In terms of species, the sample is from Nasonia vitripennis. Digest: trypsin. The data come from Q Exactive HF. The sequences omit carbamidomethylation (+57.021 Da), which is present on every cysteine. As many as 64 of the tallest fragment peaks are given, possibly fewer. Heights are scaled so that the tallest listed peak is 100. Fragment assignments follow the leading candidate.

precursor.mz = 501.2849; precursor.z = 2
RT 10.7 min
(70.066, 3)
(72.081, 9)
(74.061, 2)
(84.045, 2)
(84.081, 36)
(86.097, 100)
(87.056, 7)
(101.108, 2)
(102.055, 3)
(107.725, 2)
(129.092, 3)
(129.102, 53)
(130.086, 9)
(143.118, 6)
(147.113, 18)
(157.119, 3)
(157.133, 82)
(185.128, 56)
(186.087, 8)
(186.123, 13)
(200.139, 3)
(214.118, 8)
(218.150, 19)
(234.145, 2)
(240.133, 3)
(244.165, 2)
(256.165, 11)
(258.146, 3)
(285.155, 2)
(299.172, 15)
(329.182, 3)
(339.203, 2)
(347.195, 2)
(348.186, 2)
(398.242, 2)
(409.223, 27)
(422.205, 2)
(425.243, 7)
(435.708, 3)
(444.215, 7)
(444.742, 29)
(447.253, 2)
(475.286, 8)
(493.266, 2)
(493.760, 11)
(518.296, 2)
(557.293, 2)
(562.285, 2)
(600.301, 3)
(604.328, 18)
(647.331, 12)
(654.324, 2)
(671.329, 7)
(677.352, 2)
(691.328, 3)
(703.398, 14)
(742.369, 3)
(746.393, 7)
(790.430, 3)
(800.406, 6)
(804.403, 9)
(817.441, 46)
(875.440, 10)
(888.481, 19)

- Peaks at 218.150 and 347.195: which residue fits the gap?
  Gap 129.045: glutamate (E), residue mass 129.043.

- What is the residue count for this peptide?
  It contains 9 residues.

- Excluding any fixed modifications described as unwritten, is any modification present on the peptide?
  The answer is no.

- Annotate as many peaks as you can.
  147.113: y1
218.150: y2
347.195: y3
475.286: y4
604.328: y5
703.398: y6
817.441: y7
409.223: y7^2
888.481: y8
444.742: y8^2
185.128: b2
299.172: b3
398.242: b4
129.102: y1-H2O
130.086: y1-NH3
329.182: y3-H2O
800.406: y7-NH3
157.133: a2
186.087: int AN
186.123: int NV-CO
214.118: int NV
240.133: int EK-H2O
258.146: int EK
285.155: int ANV
72.081: imm(V)
84.045: imm(E-H2O)
84.081: imm(K-NH3)
86.097: imm(L/I)
87.056: imm(N)
101.108: imm(K)
102.055: imm(E)

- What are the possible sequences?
  IANVEKEAK
Assignment confidence: 99%
Probable second peptide in the scan: KALEDVNSK (2+, m/z 502.27): b2 200.139, y2 234.145, y3 348.186, y4 447.253, b5 557.293, y5 562.285, y6 691.328, y8 875.440